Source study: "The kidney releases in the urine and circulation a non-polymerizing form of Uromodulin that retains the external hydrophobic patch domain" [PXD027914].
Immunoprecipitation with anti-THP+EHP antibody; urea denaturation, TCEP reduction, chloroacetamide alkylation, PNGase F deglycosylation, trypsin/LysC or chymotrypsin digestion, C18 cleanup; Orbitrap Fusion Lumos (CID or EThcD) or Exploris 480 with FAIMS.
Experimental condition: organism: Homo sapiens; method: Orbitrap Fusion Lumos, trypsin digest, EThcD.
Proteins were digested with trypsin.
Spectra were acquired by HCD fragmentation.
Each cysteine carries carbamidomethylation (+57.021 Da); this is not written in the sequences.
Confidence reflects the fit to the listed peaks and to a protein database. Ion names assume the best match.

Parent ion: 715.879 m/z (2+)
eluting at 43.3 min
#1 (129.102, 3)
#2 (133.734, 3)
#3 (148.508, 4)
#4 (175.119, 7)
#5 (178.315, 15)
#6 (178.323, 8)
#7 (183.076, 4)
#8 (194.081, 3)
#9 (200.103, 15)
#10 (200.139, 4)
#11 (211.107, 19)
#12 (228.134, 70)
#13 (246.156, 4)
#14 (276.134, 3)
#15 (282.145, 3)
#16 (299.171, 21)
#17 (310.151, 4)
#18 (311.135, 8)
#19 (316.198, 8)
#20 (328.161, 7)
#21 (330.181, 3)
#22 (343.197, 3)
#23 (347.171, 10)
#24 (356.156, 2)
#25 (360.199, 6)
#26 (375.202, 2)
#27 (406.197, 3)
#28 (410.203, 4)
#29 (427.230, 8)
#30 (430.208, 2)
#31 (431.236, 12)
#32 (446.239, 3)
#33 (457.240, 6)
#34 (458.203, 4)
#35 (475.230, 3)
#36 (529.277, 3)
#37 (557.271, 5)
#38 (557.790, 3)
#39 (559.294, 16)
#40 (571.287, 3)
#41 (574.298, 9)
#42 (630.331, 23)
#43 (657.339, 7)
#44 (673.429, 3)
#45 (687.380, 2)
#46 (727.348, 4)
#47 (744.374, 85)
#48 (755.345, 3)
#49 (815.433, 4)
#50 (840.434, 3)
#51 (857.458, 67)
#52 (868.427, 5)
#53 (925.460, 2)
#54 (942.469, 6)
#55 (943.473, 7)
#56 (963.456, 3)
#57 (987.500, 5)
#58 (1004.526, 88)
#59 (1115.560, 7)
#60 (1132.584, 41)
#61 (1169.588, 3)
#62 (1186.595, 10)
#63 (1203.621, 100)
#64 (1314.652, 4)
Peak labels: 175.119 y1 +R, 246.156 y2 +A, 360.199 y3 +N, 431.236 y4 +A, 559.294 y5 +Q, 630.331 y6 +A, 744.374 y7 +N, 857.458 y8 +I, 1004.526 y9 +F, 1132.584 y10 +Q, 1203.621 y11 +A, 228.134 b2 +VQ, 299.171 b3 +A, 427.230 b4 +Q, 574.298 b5 +F, 687.380 b6 +I, 727.348 y7-NH3, 840.434 y8-NH3, 987.500 y9-NH3, 1115.560 y10-NH3, 1186.595 y11-NH3, 1314.652 y12-NH3, 211.107 b2-NH3, 282.145 b3-NH3, 410.203 b4-NH3, 557.271 b5-NH3, 200.139 a2, 200.103 internal-QA, 276.134 internal-QF, 328.161 internal-QAQ, 347.171 internal-AQF, 375.202 internal-FIN, 446.239 internal-FINA, 475.230 internal-QAQF
ID: VQAQFINAQANAR, probability 99%
Molecular formula: C61H99N21O19
Theoretical neutral mass: 1429.7426 Da
Cleavages seen: 11 of 12
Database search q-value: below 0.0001